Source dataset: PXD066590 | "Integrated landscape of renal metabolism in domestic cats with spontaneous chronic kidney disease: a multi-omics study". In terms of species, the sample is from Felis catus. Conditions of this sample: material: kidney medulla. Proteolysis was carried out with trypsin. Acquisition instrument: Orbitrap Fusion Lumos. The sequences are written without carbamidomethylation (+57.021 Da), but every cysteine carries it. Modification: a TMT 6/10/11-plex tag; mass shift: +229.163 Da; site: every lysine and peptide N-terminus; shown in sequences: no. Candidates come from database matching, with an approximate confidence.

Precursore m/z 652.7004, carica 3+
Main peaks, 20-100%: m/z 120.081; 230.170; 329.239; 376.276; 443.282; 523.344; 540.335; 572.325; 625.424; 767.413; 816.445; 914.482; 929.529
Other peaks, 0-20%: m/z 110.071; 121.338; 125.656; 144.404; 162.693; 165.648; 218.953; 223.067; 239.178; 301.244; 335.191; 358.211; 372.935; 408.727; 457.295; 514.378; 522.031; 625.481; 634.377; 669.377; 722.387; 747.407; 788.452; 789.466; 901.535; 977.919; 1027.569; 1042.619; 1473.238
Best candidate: NLDPFLLFDEFK, 99%
Modifications: only the fixed ones
From protein: Pirin (PIR, A0ABI7W122)
Position in protein: 69-80
Organism: Felis catus
Observed mass: 1955.079 Da
Peak labels:
mz,ion
816.445,b5
572.325,b3
929.529,b6
376.276,y1
767.413,y4
120.081,immonium F
523.344,y2
230.170,intact tag
914.482,y5
669.377,b4
788.452,a5
901.535,a6
1042.619,b7
634.377,y3-H2O
1027.569,y6
457.295,b2
358.211,int(PFL)